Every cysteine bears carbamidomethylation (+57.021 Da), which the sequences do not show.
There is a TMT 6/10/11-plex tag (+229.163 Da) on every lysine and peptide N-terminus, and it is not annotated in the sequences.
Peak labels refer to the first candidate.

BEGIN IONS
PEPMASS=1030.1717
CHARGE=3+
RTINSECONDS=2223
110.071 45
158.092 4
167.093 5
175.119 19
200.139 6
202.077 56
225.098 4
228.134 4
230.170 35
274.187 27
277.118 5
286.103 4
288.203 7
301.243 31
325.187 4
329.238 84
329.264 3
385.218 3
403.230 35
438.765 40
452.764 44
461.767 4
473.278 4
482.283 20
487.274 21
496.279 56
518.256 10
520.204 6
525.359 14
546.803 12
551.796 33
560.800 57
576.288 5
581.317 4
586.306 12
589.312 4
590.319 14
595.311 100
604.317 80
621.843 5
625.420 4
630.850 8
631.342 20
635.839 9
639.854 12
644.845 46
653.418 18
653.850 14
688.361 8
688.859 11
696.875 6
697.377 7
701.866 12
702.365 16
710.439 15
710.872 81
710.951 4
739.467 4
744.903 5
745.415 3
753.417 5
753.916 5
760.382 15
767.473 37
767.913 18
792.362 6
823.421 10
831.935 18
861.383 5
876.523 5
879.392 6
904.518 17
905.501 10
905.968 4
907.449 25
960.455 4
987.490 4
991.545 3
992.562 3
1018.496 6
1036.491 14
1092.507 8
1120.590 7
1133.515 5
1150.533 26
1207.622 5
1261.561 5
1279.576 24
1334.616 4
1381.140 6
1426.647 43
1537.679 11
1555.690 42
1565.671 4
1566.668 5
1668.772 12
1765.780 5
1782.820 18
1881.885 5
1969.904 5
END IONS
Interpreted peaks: 110.071 is H immonium, 158.092 is y1-NH3+, 175.119 is y1+, 200.139 is internal-VQ-CO, 225.098 is internal-HS, 228.134 is internal-VQ, 230.170 is cleaved tag, 274.187 is y2+, 277.118 is internal-EF, 301.243 is a1+, 325.187 is internal-PVQ, 329.238 is b1+, 385.218 is y3-H2O+, 403.230 is y3+, 452.764 is b7++, 487.274 is b8-H2O++, 496.279 is b8++, 518.256 is y4+, 520.204 is internal-EFEN, 525.359 is b3+, 551.796 is b9-H2O++, 560.800 is b9++, 576.288 is internal-PVQGGH, 595.311 is b10-H2O++, 604.317 is b10++, 625.420 is a4+, 631.342 is y5+, 644.845 is b11-H2O++, 653.418 is b4+, 653.850 is b11++, 701.866 is b12-H2O++, 702.365 is b12-NH3++, 710.439 is b5+, 710.872 is b12++, 760.382 is y6+, 823.421 is b14-NH3++, 831.935 is b14++, 876.523 is a7+, 904.518 is b7+, 907.449 is y7+, 991.545 is b8+, 1036.491 is y8+, 1120.590 is b9+, 1133.515 is y9-NH3+, 1150.533 is y9+, 1207.622 is b10+, 1261.561 is y10-H2O+, 1279.576 is y10+, 1426.647 is y11+, 1537.679 is y12-H2O+, 1555.690 is y12+, 1668.772 is y13+, 1765.780 is y14-NH3+, 1782.820 is y14+, 1881.885 is y15+
Call: VPVQGGHSESVNIEFENEFELDEVR
Confidence: secure
Alternatives: none close
Modified residues: only the fixed ones; Chemical formula: C132[13C]4H207N34[15N]O47; Precursor mass error: -1.8 ppm; Intensity explained: 75%; Source protein: Aspartate-semialdehyde dehydrogenase (asd, A0AAD0YXN7); Precursor neutral mass: 3087.493 Da; Order not shown by the fragments: P2-V3, G6-H7

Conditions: Species sampled: Chryseobacterium sp. P567. The sample: strain: WX1; material: cells; time: 24 h; medium: doxycycline degradation medium. Digestion of the proteins employed trypsin. Recorded with HCD fragmentation (instrument: Orbitrap Exploris 480).